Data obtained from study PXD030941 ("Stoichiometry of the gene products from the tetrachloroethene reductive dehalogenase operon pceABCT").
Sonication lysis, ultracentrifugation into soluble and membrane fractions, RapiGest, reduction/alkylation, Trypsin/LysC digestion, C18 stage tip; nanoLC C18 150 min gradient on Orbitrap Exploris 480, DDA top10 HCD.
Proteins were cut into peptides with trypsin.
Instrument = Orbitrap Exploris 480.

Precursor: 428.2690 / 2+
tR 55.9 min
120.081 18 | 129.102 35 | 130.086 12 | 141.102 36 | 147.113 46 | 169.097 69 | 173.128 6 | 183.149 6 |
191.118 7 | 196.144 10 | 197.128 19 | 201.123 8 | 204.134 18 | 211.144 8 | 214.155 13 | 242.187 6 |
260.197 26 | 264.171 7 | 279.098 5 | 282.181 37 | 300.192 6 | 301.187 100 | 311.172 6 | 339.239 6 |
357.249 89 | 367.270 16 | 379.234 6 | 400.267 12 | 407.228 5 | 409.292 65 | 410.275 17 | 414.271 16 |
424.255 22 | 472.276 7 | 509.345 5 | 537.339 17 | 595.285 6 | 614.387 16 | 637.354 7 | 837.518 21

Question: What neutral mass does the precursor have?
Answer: Using (m/z − 1.00728) × 2, the mass is 854.523 Da.

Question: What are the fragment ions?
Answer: y1 at 147.113; y2 at 204.134; y3 at 301.187; y4 at 414.271; y6 at 614.387; y1-H2O at 129.102; y1-NH3 at 130.086; b3-H2O at 311.172; b4-H2O at 424.255; b5-H2O at 537.339; a2 at 214.155

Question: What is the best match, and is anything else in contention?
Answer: QLSLIPGK
Estimated confidence: confident

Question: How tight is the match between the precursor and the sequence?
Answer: Calc. m/z 428.2686, error +1.0 ppm.